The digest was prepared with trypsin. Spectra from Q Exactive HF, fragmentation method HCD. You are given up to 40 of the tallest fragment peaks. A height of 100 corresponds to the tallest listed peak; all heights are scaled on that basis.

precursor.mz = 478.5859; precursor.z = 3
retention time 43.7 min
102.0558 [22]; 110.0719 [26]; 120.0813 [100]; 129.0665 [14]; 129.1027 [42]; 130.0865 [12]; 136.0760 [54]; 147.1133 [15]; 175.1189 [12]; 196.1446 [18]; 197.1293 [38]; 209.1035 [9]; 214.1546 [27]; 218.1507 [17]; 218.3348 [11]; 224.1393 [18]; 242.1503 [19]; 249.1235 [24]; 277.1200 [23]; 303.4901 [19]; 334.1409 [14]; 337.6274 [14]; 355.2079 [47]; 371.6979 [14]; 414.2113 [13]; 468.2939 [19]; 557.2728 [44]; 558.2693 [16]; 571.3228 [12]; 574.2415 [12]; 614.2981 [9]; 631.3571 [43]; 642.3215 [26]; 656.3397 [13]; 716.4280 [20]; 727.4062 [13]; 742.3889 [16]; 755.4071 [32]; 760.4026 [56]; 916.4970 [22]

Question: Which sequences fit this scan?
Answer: QIFEGVEYIHAK (0.99)

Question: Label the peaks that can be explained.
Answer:
120.0813 → imm. F
760.4026 → y6
136.0760 → imm. Y
355.2079 → y3
557.2728 → b5-H2O
631.3571 → y5
129.1027 → y1-H2O
214.1546 → a2
110.0719 → imm. H
249.1235 → int FE-CO
277.1200 → int FE
916.4970 → y8
102.0558 → imm. E
242.1503 → b2
468.2939 → y4
224.1393 → b2-H2O
218.1507 → y2
742.3889 → y6-H2O
147.1133 → y1
371.6979 → y6-H2O 2+
334.1409 → int FEG
656.3397 → b6-H2O
414.2113 → int YIH
130.0865 → y1-NH3
209.1035 → int HA

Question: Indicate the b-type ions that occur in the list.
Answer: b2.

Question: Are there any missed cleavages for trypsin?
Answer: Zero missed sites.